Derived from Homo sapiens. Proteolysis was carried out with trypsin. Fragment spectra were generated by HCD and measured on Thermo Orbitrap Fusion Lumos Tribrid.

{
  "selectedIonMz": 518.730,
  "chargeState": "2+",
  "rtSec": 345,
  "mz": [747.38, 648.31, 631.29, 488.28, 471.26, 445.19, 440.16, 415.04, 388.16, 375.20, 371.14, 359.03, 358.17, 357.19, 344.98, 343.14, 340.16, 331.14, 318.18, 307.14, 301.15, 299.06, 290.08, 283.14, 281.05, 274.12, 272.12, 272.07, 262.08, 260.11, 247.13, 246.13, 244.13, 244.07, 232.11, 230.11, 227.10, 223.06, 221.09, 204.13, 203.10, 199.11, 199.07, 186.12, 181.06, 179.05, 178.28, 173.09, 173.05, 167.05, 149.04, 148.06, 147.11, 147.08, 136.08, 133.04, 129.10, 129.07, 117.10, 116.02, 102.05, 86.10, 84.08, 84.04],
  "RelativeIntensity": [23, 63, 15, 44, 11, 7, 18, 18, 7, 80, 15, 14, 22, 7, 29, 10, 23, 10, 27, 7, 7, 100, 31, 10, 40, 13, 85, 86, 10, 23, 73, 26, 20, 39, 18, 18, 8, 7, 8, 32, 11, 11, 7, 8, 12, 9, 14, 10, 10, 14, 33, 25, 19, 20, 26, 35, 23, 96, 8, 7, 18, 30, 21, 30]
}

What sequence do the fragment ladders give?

With a charge of 2+, the precursor at m/z 518.730 amounts to 1035.445 Da as a neutral molecule.

y ladder (C-terminus first), start = water + proton (19.018):
y1 147.11: +128.09 = K
y2 204.13: +57.02 = G
y3 318.18: +114.05 = N
y4 375.20: +57.02 = G
y5 488.28: +113.08 = L/I
y6 648.31: +160.03 = C(+57.02)
y7 747.38: +99.07 = V
What remains between the final y ion and the whole peptide (MH+)? 289.07 = a gap that fits C(+57.02) + E (order open)

These singly charged ions give only part of the sequence: <289.07>VC(cam)LGNGK. L stands for leucine or isoleucine, which have the same mass.

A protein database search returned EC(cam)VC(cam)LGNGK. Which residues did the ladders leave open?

EC(cam) accounts for the 289.07 gap (calc. 289.073).
Its calculated mass is 1035.448 Da, and the precursor gives 1035.445.

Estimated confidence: 0.99
Marked peaks: 84.04 imm. E-H2O; 84.08 imm. K-NH3; 86.10 imm. L/I; 102.05 a1; 129.10 y1-H2O; 133.04 imm. C(cam); 147.11 y1; 186.12 y2-H2O; 204.13 y2; 262.08 a2; 272.07 b2-H2O; 290.08 b2; 301.15 y3-NH3; 318.18 y3; 331.14 int. C(cam)LG; 357.19 y4-H2O; 358.17 y4-NH3; 371.14 b3-H2O; 375.20 y4; 445.19 int. C(cam)LGN; 471.26 y5-NH3; 488.28 y5; 631.29 y6-NH3; 648.31 y6; 747.38 y7